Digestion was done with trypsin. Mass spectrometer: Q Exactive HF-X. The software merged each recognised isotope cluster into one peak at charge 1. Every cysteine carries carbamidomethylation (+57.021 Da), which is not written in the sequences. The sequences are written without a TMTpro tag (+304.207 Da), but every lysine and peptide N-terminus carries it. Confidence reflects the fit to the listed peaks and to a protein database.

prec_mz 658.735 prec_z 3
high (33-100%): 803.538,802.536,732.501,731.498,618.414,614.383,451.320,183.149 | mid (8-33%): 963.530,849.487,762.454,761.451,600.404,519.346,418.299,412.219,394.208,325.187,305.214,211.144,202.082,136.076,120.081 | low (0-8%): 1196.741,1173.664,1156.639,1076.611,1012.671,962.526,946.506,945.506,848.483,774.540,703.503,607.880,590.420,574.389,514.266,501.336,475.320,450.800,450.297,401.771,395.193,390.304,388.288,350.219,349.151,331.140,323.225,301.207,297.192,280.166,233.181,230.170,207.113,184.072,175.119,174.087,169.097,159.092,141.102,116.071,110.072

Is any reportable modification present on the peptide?
No, none to report.

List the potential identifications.
#1 LTVLAPINSFYK - 0.99

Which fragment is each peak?
immonium F: 120.08
immonium Y: 136.08
int AP-CO: 141.10
int AP: 169.10
int NS-CO: 174.09
int PI-CO: 183.15
int NS-H2O: 184.07
int NS: 202.08
int PI: 211.14
cleaved tag: 305.21
int PIN: 325.19
int NSF-H2O: 331.14
int NSF: 349.15
a1: 390.30
int PINS: 412.22
b1: 418.30
y1: 451.32
b2-H2O: 501.34
b2: 519.35
a3: 590.42
b3-H2O: 600.40
y2: 614.38
b3: 618.41
a4: 703.50
b4: 731.50
y3: 761.45
a5: 774.54
b5: 802.54
y4: 848.48
y5-NH3: 945.51
y5: 962.53
b7: 1012.67

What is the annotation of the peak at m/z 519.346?
Peak m/z 519.346 -> b2: the first 2 residues (LT), charge 1+.

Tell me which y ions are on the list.
y1, y2, y3, y4 and y5.